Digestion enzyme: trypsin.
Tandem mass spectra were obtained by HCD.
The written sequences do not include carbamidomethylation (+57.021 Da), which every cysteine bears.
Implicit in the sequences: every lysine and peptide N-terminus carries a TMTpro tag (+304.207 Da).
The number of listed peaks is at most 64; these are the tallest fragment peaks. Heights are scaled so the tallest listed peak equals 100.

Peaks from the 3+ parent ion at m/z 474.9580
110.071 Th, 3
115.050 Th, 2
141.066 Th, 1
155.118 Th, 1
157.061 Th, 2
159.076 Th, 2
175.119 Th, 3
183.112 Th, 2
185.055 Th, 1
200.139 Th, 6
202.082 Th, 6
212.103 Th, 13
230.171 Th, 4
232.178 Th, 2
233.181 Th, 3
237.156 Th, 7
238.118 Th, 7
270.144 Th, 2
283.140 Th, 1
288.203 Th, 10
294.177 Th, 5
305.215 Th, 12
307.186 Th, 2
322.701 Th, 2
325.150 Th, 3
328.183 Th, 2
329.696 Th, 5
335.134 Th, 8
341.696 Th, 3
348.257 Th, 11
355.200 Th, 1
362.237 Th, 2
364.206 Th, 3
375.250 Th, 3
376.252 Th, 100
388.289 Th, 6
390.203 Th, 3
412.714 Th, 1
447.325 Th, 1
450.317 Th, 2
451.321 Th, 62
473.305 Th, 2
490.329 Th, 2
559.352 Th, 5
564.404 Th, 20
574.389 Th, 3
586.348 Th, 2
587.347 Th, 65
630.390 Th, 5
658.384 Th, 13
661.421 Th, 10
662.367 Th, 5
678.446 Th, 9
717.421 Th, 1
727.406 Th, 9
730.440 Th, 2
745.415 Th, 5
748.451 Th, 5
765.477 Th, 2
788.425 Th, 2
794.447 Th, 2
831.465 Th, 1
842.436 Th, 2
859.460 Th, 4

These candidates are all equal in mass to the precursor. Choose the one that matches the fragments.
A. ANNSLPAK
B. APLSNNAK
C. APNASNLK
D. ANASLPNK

C, which is APNASNLK. Matched b and y ions stand at 2 for A, 3 for B, 10 for C and 2 for D.

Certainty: very high, 99%
Ion assignments: int(AS-18) 141.07, int(AS) 159.08, int(SN) 202.08, int(PN) 212.10, int(PNA) 283.14, cleaved tag 305.22, a1 348.26, b1 376.25, y1 451.32, b2 473.31, a3 559.35, y2 564.40, b3 587.35, a4 630.39, b4 658.38, y3-17 661.42, y3 678.45, a5 717.42, b5-18 727.41, b5 745.42, y4-17 748.45, y4 765.48, a6 831.47, b6-17 842.44, b6 859.46